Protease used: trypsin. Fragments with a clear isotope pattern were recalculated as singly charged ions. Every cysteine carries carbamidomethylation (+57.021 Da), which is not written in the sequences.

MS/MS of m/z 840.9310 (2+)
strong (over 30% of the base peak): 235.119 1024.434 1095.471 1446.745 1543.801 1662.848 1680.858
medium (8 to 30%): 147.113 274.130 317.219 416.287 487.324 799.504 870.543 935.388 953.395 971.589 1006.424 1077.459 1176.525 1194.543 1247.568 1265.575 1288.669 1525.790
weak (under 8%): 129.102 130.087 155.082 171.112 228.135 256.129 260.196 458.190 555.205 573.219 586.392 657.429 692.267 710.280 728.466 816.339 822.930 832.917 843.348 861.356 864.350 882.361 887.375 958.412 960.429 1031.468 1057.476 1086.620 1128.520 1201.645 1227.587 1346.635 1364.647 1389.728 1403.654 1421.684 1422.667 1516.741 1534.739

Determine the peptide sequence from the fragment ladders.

The precursor has m/z 840.9310 and charge 2+, which gives a neutral mass of 1679.847 Da.

y-ion ladder, read starting at the C-terminus, from H2O plus a proton (19.018):
y1 147.113: +128.095 = K
y2 260.196: +113.083 = L/I
y3 317.219: +57.023 = G
y4 416.287: +99.068 = V
y5 487.324: +71.037 = A
y6 586.392: +99.068 = V
y7 657.429: +71.037 = A
y8 728.466: +71.037 = A
y9 799.504: +71.038 = A
y10 870.543: +71.039 = A
y11 971.589: +101.046 = T
y12 1086.620: +115.031 = D
y13 1201.645: +115.025 = D
y14 1288.669: +87.024 = S
y15 1389.728: +101.059 = T
y16 1446.745: +57.017 = G
y17 1543.801: +97.056 = P
Last y ion to MH+: 137.05 = H

We read the b series from the N-terminus, starting from a proton (1.007):
b2 235.119: +234.112 = a gap that may be A + Y, or F + S, or H + P (this step gives no order)
b 710.280: +475.161 = unidentified residues
b 882.361: +172.081 = a gap that may be A + T (this step gives no order)
b 953.395: +71.034 = A
b 1024.434: +71.039 = A
b 1095.471: +71.037 = A
b 1194.543: +99.072 = V
b 1265.575: +71.032 = A
b 1364.647: +99.072 = V
b 1534.739: +170.092 = a gap that may be A + V, or G + L/I (this step gives no order)
Subtract the last b ion from the whole peptide (MH+, less water): 128.11 = K

The matched peptide is HPGTSDDTAAAAVAVGLK, calculated mass 1679.848 Da. These steps cannot tell L from I.

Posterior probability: 99%
Annotated peaks: [(147.113, "y1"), (260.196, "y2"), (317.219, "y3"), (416.287, "y4"), (487.324, "y5"), (586.392, "y6"), (657.429, "y7"), (728.466, "y8"), (799.504, "y9"), (870.543, "y10"), (971.589, "y11"), (1086.620, "y12"), (1201.645, "y13"), (1288.669, "y14"), (1389.728, "y15"), (1446.745, "y16"), (1543.801, "y17"), (235.119, "b2"), (710.280, "b7"), (882.361, "b9"), (953.395, "b10"), (1024.434, "b11"), (1095.471, "b12"), (1194.543, "b13"), (1265.575, "b14"), (1364.647, "b15"), (1534.739, "b17"), (129.102, "y1-H2O"), (130.087, "y1-NH3"), (1525.790, "y17-H2O"), (274.130, "b3-H2O"), (692.267, "b7-H2O"), (864.350, "b9-H2O"), (935.388, "b10-H2O"), (1006.424, "b11-H2O"), (1077.459, "b12-H2O"), (1176.525, "b13-H2O"), (1247.568, "b14-H2O"), (1346.635, "b15-H2O"), (1403.654, "b16-H2O"), (1516.741, "b17-H2O"), (1680.858, "precursor"), (155.082, "int PG"), (171.112, "int AV"), (228.135, "int AVG"), (256.129, "int PGT"), (458.190, "int PGTSD"), (573.219, "int PGTSDD")]